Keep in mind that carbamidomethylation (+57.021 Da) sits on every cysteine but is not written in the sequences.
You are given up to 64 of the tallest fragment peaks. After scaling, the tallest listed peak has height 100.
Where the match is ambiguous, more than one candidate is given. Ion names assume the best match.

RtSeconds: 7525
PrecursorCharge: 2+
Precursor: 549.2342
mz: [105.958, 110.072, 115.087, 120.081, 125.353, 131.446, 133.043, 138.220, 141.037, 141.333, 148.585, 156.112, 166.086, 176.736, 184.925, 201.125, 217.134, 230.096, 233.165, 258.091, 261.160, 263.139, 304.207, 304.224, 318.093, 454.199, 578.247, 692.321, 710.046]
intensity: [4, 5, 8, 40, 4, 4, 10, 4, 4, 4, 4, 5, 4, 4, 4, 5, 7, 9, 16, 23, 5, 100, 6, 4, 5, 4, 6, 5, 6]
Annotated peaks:
ion	m/z
y(1)+	166.086
y(2)+	263.139
b(2)+	261.160
b(5)+	578.247
a(2)+	233.165
internal PC-CO	230.096
internal PC	258.091
internal DDS	318.093
immonium F	120.081
immonium C(cam)	133.043
Top hit: IFDDSPCPF (near certain)
Modified residues: only the fixed ones
Intensity explained: 71%
Cleavages seen: 4 of 8
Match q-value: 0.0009
Protein: Choline transporter-like protein 2 (SLC44A2, Q8IWA5)
Location: 395-403
Neutral mass: 1096.454 Da
Specificity: one end was not made by the enzyme

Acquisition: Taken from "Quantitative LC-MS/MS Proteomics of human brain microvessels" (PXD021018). The sample was prepared from Homo sapiens. The proteins had been digested by trypsin. MS2 spectra: HCD, acquired on Q Exactive HF.